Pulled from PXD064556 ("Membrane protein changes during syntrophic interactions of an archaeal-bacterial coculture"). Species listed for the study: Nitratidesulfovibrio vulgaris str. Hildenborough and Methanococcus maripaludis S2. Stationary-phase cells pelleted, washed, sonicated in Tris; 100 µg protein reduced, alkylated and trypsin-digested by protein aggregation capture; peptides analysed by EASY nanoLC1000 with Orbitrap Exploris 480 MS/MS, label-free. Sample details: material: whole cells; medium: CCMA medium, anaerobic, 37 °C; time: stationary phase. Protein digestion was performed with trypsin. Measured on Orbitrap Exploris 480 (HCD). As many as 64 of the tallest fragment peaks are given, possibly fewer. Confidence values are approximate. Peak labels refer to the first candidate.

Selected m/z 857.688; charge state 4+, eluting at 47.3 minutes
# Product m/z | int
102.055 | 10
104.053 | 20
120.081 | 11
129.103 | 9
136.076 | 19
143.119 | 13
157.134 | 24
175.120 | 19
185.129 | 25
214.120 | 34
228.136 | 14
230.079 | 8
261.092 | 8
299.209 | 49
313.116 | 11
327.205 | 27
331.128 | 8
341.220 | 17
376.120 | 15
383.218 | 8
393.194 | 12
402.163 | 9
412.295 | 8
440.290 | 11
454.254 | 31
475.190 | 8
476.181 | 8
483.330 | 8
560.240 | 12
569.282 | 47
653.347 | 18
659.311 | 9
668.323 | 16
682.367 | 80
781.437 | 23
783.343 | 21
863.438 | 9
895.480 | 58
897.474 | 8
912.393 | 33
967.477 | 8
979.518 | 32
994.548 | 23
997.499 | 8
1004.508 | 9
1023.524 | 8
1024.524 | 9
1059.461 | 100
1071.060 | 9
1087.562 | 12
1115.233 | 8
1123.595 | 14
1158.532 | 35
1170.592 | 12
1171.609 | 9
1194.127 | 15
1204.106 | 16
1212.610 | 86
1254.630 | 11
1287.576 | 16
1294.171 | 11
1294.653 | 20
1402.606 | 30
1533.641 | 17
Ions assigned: 175.120 is y1 | 383.218 is y3 | 454.254 is y4 | 569.282 is y5 | 682.367 is y6 | 781.437 is y7 | 895.480 is y8 | 994.548 is y9 | 1123.595 is y10 | 1254.630 is y11 | 1071.060 is y18^2 | 1212.610 is y21^2 | 214.120 is b3 | 327.205 is b4 | 440.290 is b5 | 1004.508 is b10 | 1023.524 is b19^2 | 1087.562 is b20^2 | 1204.106 is y21-NH3^2 | 129.103 is a2 | 299.209 is a4 | 412.295 is a5 | 157.134 is int LA-CO | 185.129 is int LA | 228.136 is int NL | 230.079 is int ND | 261.092 is int ME | 313.116 is int NDT-H2O | 331.128 is int NDT | 341.220 is int GGIL | 402.163 is int ANDT | 102.055 is immonium E | 104.053 is immonium M | 120.081 is immonium F | 136.076 is immonium Y
Potential peptides:
- VGGILANDTYPADFIRDNLQMEVNVIDAAHR (prob. 0.99)
Elemental formula: C149H235N43O48S; Intensity explained: 60%; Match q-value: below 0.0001; Precursor neutral mass: 3426.723 Da